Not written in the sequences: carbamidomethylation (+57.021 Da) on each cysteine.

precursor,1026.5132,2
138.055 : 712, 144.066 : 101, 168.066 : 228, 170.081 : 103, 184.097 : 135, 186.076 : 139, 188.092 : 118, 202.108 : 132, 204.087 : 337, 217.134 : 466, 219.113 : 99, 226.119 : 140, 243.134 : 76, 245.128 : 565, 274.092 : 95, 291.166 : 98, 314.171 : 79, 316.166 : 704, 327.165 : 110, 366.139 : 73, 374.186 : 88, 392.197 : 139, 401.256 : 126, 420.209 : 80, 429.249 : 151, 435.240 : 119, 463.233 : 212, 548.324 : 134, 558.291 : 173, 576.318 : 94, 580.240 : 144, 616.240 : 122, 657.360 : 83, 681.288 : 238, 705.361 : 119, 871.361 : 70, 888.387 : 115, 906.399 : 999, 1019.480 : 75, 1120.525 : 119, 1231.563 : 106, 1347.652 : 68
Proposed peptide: FPFALEVQTLPQTCEGSK, probability 99%
Mods: only the fixed ones
Formula: C92H142N22O29S
Monoisotopic mass: 2051.0034 Da
Precursor mass error: +4.1 ppm
Bonds covered: 12 of 17
Protein: Alpha-2-macroglobulin (A2M, F6RI47)
Stretches of unproven order: F1-P2, V7-Q8, P11-Q12, G16-K18
Peaks accounted for:
291.166 → y3
420.209 → y4
580.240 → y5
681.288 → y6
906.399 → y8
1019.480 → y9
1120.525 → y10
1347.652 → y12
245.128 → b2
392.197 → b3
463.233 → b4
576.318 → b5
705.361 → b6
888.387 → y8-H2O
1231.563 → y11-NH3
374.186 → b3-H2O
217.134 → a2
435.240 → a4
548.324 → a5
219.113 → internal FA
226.119 → internal PQ
243.134 → internal LE
314.171 → internal ALE
316.166 → internal PFA
327.165 → internal PQT
429.249 → internal PFAL
558.291 → internal PFALE
616.240 → internal PQTCE
657.360 → internal PFALEV

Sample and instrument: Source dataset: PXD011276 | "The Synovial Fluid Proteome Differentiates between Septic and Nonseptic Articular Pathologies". Source organism: Equus caballus. Recorded for this sample: material: synovial fluid; health: osteochondrosis; extract: ProteoMiner low-abundance protein enrichment, on-bead tryptic digest. Digestion was done with trypsin. The data come from Q Exactive.